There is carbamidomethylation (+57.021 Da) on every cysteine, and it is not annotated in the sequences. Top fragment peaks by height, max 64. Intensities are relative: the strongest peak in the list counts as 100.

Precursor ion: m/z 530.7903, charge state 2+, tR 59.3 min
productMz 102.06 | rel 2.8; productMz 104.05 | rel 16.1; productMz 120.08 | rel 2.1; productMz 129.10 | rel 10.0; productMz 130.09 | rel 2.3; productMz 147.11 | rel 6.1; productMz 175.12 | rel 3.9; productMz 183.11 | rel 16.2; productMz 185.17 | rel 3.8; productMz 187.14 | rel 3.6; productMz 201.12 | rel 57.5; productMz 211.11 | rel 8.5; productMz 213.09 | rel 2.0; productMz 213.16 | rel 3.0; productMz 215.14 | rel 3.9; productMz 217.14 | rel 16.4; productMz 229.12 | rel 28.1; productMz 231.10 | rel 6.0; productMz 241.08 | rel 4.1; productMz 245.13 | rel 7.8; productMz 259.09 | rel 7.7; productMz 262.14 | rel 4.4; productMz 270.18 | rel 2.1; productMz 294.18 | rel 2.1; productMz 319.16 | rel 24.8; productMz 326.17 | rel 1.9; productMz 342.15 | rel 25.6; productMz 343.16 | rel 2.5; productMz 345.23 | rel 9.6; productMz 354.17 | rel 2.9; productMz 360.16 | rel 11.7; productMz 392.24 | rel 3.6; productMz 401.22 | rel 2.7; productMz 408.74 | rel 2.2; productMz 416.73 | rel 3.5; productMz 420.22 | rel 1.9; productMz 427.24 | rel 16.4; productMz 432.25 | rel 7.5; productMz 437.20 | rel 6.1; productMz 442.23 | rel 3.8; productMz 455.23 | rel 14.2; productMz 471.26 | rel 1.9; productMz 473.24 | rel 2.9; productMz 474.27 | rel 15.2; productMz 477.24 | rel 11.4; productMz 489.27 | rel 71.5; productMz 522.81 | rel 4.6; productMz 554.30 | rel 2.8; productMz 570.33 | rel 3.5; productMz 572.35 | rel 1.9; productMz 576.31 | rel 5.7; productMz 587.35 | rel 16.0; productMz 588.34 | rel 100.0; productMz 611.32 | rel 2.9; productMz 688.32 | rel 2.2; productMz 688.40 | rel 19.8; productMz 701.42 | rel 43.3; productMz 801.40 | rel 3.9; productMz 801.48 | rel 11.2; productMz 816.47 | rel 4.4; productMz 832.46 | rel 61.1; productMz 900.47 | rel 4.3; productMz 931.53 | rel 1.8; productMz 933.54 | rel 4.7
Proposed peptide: EVMIVGIGDK 0.99
Mods: none; Molecular formula: C46H81N11O15S; Monoisotopic mass: 1059.5634 Da; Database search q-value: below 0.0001; Neutral mass: 1059.566 Da; Residues whose order the peaks leave open: none
Labelled peaks: 147.11 y1 +K | 262.14 y2 +D | 319.16 y3 +G | 432.25 y4 +I | 489.27 y5 +G | 588.34 y6 +V | 701.42 y7 +I | 832.46 y8 +M | 416.73 y8 2+ | 931.53 y9 +V | 229.12 b2 +EV | 360.16 b3 +M | 473.24 b4 +I | 129.10 y1-H2O | 130.09 y1-NH3 | 471.26 y5-H2O | 570.33 y6-H2O | 211.11 b2-H2O | 342.15 b3-H2O | 455.23 b4-H2O | 554.30 b5-H2O | 611.32 b6-H2O | 102.06 a1 | 201.12 a2 | 185.17 int IV-CO | 213.16 int IV | 217.14 int MI-CO | 245.13 int MI | 270.18 int IVG | 401.22 int MIVG | 104.05 imm. M
Another precursor seems to contribute: KSDIDEIVLVGGSTR [z=3] - 175.12 y1 | 420.22 y4 | 477.24 y5 | 576.31 y6 | 688.32 b6 | 801.40 b7 | 900.47 b8

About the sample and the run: In terms of species, the sample is from Cricetulus griseus. Conditions of this sample: strain: CHO-K1GS (non-antibody producing); material: cell pellet; medium: CD FortiCHO with 4 mM L-glutamine; treatment: cycloheximide before harvest; dose: 100 µg/ml for 5 min; time: 96 h (exponential phase). Proteolysis: trypsin. Fragmentation by HCD; spectra measured on Orbitrap Eclipse.